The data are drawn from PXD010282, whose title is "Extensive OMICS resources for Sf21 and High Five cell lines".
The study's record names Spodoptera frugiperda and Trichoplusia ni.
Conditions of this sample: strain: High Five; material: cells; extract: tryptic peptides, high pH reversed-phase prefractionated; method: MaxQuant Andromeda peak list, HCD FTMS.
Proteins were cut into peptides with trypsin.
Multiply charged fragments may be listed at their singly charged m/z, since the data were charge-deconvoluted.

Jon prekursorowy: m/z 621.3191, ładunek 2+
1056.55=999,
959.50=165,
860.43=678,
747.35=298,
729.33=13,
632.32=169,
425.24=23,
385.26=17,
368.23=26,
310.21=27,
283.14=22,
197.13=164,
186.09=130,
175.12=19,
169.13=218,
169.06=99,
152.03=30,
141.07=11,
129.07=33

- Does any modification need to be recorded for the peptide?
  No, there is none to report.

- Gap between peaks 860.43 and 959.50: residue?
  The difference is 99.07, which corresponds to valine (V), residue mass 99.07.

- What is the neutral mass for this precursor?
  The m/z less the proton mass (1.00728), all multiplied by 2, is 1240.624 Da.

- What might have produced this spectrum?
    GQPVLDCGSPIR: 0.99

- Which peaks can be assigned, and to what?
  {"175.12": "y1 +R", "385.26": "y3 +PI", "632.32": "y6 +CGS", "747.35": "y7 +D", "860.43": "y8 +L", "959.50": "y9 +V", "1056.55": "y10 +P", "186.09": "b2 +GQ", "283.14": "b3 +P", "368.23": "y3-NH3", "169.06": "b2-NH3", "169.13": "internal-PV-CO", "197.13": "internal-PV", "310.21": "internal-PVL", "425.24": "internal-PVLD"}

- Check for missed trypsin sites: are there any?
  No missed cleavages.

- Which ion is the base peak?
  m/z 1056.55 is y10: the last 10 residues (PVLDCGSPIR), charge 1+.

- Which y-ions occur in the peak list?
  y1, y3, y6, y7, y8, y9 and y10.